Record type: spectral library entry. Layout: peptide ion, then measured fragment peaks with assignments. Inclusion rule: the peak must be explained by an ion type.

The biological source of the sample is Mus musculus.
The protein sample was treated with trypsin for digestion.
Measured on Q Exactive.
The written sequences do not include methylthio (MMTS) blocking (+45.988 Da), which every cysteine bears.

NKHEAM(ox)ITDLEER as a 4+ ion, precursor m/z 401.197
158.09	17% <y_1-NH3>
175.12	54% <y_1>
197.13	8% <IT-H2O internal>
208.10	5% <y_3-H2O(2+)>
215.14	6% <IT internal>
217.08	5% <TD internal>
226.12	9% <b_2-NH3>
267.11	5% <HE internal>
286.15	16% <y_2-H2O>
287.13	9% <y_2-NH3>
290.65	9% <b_5(2+)>
304.16	100% <y_2>
314.49	6% <b_8(3+)>
332.16	74% <AM(ox)I internal>
355.16	6% <b_6-H2O(2+)>
362.19	7% <b_3-H2O>
364.16	23% <b_6(2+)>
372.68	7% <y_6-H2O(2+)>
415.19	46% <y_3-H2O>
420.71	13% <b_7(2+)>
433.21	87% <y_3>
462.22	6% <b_8-H2O(2+)>
509.25	6% <b_4>
519.74	5% <b_9-H2O(2+)>
528.74	27% <b_9(2+)>
546.29	19% <y_4>
580.28	7% <b_5>
643.31	5% <y_5-H2O>
661.32	20% <y_5>
663.32	8% <b_6-CH4SO>
727.32	16% <b_6>
Estimated probability: 99%

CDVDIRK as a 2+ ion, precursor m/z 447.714
72.08	90% <Imm-V>
84.08	39% <Imm-K-NH3>
86.10	100% <Imm-L/I>
88.04	6% <Imm-D>
122.01	27% <a_1>
129.10	41% <y_1-H2O>
130.09	10% <y_1-NH3>
147.11	10% <y_1>
237.04	19% <a_2>
265.03	21% <b_2>
303.21	7% <y_2>
315.70	18% <y_5(2+)>
373.21	5% <y_6(2+)>
416.30	47% <y_3>
531.33	38% <y_4>
630.40	15% <y_5>
745.42	5% <y_6>
Estimated probability: 99%

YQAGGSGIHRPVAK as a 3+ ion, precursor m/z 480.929
101.07	4% <Imm-Q>
110.07	10% <Imm-H>
129.07	2% <AG internal>
129.10	37% <y_1-H2O>
130.09	8% <y_1-NH3>
136.08	100% <Imm-Y>
147.11	9% <y_1>
197.13	2% <PV internal>
200.14	2% <y_2-H2O>
201.12	5% <y_2-NH3>
218.15	10% <y_2>
275.10	7% <b_2-NH3>
292.13	12% <b_2>
354.22	2% <y_6(2+)>
414.27	5% <y_4>
439.27	2% <y_8(2+)>
482.79	4% <y_9(2+)>
511.29	6% <y_10(2+)>
539.81	11% <y_11(2+)>
566.32	4% <y_12-H2O(2+)>
566.81	2% <y_12-NH3(2+)>
570.37	6% <y_5>
575.33	29% <y_12(2+)>
630.35	2% <y_13-H2O(2+)>
630.85	11% <y_13-NH3(2+)>
631.35	11% <y_13-NH3(2+) iso1>
639.36	2% <y_13(2+)>
707.43	15% <y_6>
Estimated probability: 99%